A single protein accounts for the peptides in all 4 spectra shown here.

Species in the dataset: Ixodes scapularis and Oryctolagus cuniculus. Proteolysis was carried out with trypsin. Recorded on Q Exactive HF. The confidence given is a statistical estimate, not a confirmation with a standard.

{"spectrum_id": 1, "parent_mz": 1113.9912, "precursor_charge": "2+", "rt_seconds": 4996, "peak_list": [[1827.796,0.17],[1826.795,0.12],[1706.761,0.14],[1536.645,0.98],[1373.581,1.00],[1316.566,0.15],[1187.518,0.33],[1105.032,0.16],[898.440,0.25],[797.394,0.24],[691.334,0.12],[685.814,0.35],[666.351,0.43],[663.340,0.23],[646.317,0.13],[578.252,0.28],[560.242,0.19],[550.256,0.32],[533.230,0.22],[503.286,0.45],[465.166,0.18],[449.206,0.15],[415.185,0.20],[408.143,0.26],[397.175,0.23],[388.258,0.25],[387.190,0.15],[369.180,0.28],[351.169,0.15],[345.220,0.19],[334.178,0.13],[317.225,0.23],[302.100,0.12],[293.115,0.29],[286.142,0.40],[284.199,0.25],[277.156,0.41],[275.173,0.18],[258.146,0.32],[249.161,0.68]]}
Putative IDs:
#1 IYEDGIYGEC(+57.02)ETMYDIQK | 99%
Fragment matches:
249.161 a2
258.146 y2-NH3
275.173 y2
277.156 b2
286.142 internal-DGI
293.115 internal-YE
302.100 internal-EDG
334.178 internal-GIY
388.258 y3
408.143 internal-YED
415.185 internal-EDGI
449.206 internal-DGIY
465.166 internal-YEDG
503.286 y4
550.256 a5
560.242 b5-H2O
578.252 b5
663.340 a6
666.351 y5
691.334 b6
797.394 y6
898.440 y7
1187.518 y9
1316.566 y10
1373.581 y11
1536.645 y12
1706.761 y14

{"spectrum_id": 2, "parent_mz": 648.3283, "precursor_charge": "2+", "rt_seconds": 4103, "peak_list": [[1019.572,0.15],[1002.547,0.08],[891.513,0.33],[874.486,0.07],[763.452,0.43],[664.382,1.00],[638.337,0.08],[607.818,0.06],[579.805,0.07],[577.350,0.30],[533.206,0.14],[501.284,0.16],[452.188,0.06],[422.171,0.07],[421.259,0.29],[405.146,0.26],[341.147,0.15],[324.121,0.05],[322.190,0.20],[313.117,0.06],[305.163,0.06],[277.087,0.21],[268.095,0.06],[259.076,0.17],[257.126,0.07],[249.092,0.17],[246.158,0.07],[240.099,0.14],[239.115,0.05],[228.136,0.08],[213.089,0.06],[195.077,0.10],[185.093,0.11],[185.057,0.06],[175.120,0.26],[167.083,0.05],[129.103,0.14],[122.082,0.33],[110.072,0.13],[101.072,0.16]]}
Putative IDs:
#1 M(+15.99)EQQVSGVVFR | 99%
Fragment matches:
101.072 immonium Q
175.120 y1
213.089 b2-CH4SO
228.136 internal-QV
249.092 a2
257.126 internal-QQ
259.076 b2-H2O
277.087 b2
305.163 y2-NH3
322.190 y2
341.147 b3-CH4SO
405.146 b3
421.259 y3
501.284 y9-H2O++
533.206 b4
577.350 y5
664.382 y6
763.452 y7
874.486 y8-NH3
891.513 y8
1002.547 y9-NH3
1019.572 y9

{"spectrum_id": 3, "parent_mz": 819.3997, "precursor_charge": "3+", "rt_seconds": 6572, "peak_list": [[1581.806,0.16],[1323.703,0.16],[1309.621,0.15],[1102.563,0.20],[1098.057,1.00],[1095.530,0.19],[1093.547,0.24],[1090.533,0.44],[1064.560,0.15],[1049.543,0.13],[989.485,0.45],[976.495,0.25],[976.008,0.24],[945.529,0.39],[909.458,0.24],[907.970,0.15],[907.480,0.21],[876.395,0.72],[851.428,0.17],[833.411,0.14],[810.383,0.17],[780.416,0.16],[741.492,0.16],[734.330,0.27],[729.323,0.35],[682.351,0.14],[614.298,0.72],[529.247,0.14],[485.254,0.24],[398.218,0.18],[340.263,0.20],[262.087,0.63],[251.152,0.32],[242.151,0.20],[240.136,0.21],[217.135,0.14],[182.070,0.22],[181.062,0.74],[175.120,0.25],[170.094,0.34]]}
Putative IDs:
#1 NM(+15.99)PFHIREPSEILFDEFYR | 99%
Fragment matches:
175.120 y1
251.152 internal-HI
262.087 b2
485.254 y3
614.298 y4
729.323 y5
780.416 internal-PFHIRE
876.395 y6
989.485 y7
1098.057 y17++
1102.563 y8

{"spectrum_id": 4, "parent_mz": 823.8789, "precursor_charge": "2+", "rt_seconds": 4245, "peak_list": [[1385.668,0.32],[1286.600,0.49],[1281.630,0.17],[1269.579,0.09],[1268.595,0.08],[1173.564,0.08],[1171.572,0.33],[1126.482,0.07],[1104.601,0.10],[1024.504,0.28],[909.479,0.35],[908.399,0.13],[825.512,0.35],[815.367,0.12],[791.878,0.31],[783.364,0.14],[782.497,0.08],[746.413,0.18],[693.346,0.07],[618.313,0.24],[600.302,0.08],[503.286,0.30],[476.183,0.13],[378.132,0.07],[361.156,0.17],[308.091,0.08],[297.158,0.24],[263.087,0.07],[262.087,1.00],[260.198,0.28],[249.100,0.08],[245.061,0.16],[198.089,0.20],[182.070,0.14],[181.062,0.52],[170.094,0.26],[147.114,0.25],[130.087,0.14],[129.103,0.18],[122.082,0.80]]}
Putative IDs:
#1 NM(+15.99)VDFDYKDNEIK | 99%
Fragment matches:
129.103 y1-H2O
130.087 y1-NH3
147.114 y1
198.089 b2-CH4SO
245.061 b2-NH3
260.198 y2
262.087 b2
297.158 b3-CH4SO
361.156 b3
378.132 internal-DFD
476.183 b4
503.286 y4
600.302 y5-H2O
618.313 y5
746.413 y6
791.878 precursor-CH4SO++
815.367 precursor-NH3++
909.479 y7
1024.504 y8
1171.572 y9
1268.595 y10-H2O
1269.579 y10-NH3
1286.600 y10
1385.668 y11

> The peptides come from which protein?
Putative vitellogenin-1 (A0A4D5RGV6, Ixodes scapularis).